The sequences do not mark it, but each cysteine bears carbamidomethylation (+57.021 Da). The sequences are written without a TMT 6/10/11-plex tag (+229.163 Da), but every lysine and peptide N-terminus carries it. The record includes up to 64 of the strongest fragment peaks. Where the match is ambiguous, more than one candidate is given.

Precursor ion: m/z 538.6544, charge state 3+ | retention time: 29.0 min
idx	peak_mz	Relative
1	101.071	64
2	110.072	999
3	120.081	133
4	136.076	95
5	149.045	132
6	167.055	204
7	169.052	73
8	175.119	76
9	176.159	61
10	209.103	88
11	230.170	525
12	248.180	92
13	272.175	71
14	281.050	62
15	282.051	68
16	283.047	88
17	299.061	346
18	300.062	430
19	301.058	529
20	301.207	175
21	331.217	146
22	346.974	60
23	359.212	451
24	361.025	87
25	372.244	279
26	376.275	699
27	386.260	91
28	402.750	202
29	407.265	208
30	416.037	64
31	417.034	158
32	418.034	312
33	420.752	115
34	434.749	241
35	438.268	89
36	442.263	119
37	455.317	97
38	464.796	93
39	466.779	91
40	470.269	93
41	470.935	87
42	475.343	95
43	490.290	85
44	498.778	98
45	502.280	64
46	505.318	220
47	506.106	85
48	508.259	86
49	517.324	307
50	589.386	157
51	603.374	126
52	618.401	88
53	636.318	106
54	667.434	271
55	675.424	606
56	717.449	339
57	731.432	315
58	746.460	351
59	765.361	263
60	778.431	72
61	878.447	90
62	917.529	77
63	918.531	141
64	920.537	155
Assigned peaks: 101.07 [imm(Q)] | 110.07 [imm(H)] | 230.17 [cleaved tag] | 376.28 [y1] | 434.75 [b5++] | 442.26 [y6++] | 470.27 [b6++] | 490.29 [b2] | 498.78 [b7++] | 505.32 [y2] | 517.32 [precursor-CH4SO+++] | 603.37 [b3] | 618.40 [y3] | 667.43 [b4-CH4SO] | 675.42 [y4] | 731.43 [b4] | 746.46 [y5]
Proposed sequence: M[Oxidation]LLQHAGLEK [0.99]
Mods: oxidation on M1
Theoretical neutral mass: 1612.9376 Da
Precursor mass error: +2.3 ppm
From protein: 3-oxoacyl-[acyl-carrier-protein] synthase 2 (fabF, A0A6P1ZNP1)
Protein positions: 84-93
Species: Oceanidesulfovibrio marinus
Precursor neutral mass: 1612.941 Da
Residues whose order the peaks leave open: M1-L2

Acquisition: The sample derives from Oceanidesulfovibrio marinus. Recorded for this sample: run type: fraction series; strain: CS1; material: cells. Peptides were produced with trypsin as the protease. Recorded with HCD fragmentation (instrument: Q Exactive Plus).